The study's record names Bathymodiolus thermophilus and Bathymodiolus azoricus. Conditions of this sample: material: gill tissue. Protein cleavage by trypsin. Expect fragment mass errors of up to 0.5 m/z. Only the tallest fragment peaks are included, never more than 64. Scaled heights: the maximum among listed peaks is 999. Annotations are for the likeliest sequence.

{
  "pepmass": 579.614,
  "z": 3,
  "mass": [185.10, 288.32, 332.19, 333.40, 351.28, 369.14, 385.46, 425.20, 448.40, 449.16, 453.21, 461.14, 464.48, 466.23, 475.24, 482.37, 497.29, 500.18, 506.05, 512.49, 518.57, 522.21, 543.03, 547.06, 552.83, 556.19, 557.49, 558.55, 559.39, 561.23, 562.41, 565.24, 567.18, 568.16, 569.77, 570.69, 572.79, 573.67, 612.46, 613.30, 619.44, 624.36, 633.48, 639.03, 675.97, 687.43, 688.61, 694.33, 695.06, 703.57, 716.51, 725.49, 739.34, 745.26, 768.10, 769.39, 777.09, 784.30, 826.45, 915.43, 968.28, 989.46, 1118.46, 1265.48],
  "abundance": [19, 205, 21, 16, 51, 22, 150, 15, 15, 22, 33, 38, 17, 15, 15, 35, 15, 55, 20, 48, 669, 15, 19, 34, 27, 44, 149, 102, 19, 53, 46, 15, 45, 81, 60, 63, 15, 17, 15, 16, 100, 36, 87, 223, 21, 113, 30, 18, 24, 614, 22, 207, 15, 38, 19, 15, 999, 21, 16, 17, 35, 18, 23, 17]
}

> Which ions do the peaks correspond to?
mz,ion
288.32,y2
385.46,y6^2+
557.49,y9^2+
639.03,y10^2+
703.57,y11^2+
777.09,y12^2+
518.57,y12^3+
556.19,y13^3+
332.19,b3
461.14,b4
624.36,b5
968.28,b8
619.44,b10^2+
725.49,b12^2+
482.37,y4-18
716.51,b12-18^2+

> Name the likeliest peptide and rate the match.
* ALM(ox)EYDNDLRPDLR [99%]

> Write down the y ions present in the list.
y2, y6, y9, y10, y11, y12 and y13.

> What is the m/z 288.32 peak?
It is y2 at m/z 288.32: the last 2 residues (LR), charge 1+.